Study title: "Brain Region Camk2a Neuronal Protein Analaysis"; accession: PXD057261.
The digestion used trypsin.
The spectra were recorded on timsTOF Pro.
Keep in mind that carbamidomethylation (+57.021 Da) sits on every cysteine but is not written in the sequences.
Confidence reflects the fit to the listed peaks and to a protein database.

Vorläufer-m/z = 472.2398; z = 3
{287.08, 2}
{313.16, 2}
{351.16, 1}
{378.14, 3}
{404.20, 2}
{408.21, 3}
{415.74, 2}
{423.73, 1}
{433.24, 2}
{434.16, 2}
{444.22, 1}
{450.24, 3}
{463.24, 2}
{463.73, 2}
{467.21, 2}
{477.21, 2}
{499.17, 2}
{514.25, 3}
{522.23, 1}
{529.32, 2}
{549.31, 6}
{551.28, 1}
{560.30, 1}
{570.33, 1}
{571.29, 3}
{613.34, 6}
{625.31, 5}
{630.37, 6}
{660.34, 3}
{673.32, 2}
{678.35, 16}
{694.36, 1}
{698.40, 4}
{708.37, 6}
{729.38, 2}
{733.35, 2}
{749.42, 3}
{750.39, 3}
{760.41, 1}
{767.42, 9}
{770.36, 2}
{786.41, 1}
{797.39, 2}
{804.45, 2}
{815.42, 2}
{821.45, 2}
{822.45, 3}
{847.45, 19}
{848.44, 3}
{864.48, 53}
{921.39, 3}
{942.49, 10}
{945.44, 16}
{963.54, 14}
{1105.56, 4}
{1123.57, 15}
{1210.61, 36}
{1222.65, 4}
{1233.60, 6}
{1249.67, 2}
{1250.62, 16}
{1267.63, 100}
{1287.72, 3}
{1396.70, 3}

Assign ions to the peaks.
[(423.73, "y7-H2O++"), (529.32, "y4"), (613.34, "y5-NH3"), (625.31, "y11-H2O++"), (630.37, "y5"), (749.42, "y6-H2O"), (750.39, "y6-NH3"), (767.42, "y6"), (847.45, "y7-NH3"), (864.48, "y7"), (963.54, "y8"), (1105.56, "y9-H2O"), (1123.57, "y9"), (1210.61, "y10"), (1250.62, "y11-NH3"), (1267.63, "y11")]

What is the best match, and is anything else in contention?
FGSCVPHTTRPR
Posterior probability: 0.99

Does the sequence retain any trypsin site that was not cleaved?
Zero.

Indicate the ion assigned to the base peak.
Peak at m/z 1267.63, assigned y11: the last 11 residues (GSCVPHTTRPR), charge 1+.

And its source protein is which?
Disks large homolog 3 (Dlg3, P70175), residues 684 to 695.